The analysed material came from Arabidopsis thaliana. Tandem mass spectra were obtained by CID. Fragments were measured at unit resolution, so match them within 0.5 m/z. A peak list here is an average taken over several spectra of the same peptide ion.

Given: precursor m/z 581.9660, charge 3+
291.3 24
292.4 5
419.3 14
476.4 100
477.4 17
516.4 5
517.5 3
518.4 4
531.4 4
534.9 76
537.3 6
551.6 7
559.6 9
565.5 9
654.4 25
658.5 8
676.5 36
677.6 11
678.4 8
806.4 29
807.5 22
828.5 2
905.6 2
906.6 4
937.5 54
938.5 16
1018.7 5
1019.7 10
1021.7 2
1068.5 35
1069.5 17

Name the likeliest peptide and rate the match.
1. (itraq4)-MGPTFGAMMISGQK(itraq4), 0.99

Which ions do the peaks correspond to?
y1+ at 291.3 | y2+ at 419.3 | y3+ at 476.4 | y5+ at 676.5 | y6+ at 807.5 | b4+ at 531.4 | b7+ at 806.4 | b8+ at 937.5 | b9+ at 1068.5 | b9++ at 534.9 | b12-H2O++ at 654.4 | y3+ M+1 at 477.4 | y5+ M+1 at 677.6 | b9+ M+1 at 1069.5